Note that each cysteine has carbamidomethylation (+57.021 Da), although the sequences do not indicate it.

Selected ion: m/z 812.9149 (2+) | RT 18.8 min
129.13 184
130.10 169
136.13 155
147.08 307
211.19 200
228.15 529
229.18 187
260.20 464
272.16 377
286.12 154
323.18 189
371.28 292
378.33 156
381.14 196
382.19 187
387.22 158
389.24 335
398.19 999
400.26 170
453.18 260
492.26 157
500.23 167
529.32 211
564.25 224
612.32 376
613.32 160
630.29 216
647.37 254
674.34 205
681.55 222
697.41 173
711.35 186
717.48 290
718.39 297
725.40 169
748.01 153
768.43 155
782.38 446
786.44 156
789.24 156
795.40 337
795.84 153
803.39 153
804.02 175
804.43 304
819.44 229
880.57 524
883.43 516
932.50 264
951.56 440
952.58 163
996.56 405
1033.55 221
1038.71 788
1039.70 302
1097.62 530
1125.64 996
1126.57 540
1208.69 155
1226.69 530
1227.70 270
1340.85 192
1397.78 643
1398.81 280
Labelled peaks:
- y1, 147.08
- y2, 260.20
- y3, 389.24
- y6, 717.48
- y7, 880.57
- y8, 951.56
- y9, 1038.71
- y10, 1125.64
- y11, 1226.69
- y12, 1340.85
- y13, 1397.78
- b2, 228.15
- b5, 500.23
- b7, 674.34
- y1-H2O, 129.13
- b2-NH3, 211.19
- a4 or y3-H2O, 371.28
- y11-H2O or a12, 1208.69
- precursor-H2O^2, 804.02
- imm(Y), 136.13
- y8 M+1, 952.58
- y9 M+1, 1039.70
- y10 M+1, 1126.57
- y11 M+1, 1227.70
- y13 M+1, 1398.81
Putative peptide: INGNTSSAYNTIEIK (secure)
Modified residues: none
Calculated mass: 1623.8104 Da
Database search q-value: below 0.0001
Source protein: Peptidase S8 and S53 subtilisin kexin sedolisin (Nmar_0393, A9A590)
Location: 609-623
Precursor neutral mass: 1623.815 Da

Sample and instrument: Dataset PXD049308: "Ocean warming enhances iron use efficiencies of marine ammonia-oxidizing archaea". organism=Nitrosopumilus maritimus SCM1. Experimental condition: strain: SCM1; material: whole cells; medium: trace metal clean medium with 1 mM ammonia. Protein cleavage by trypsin. Instrument | Orbitrap Fusion. MS2 resolution: low (0.5 m/z tolerance).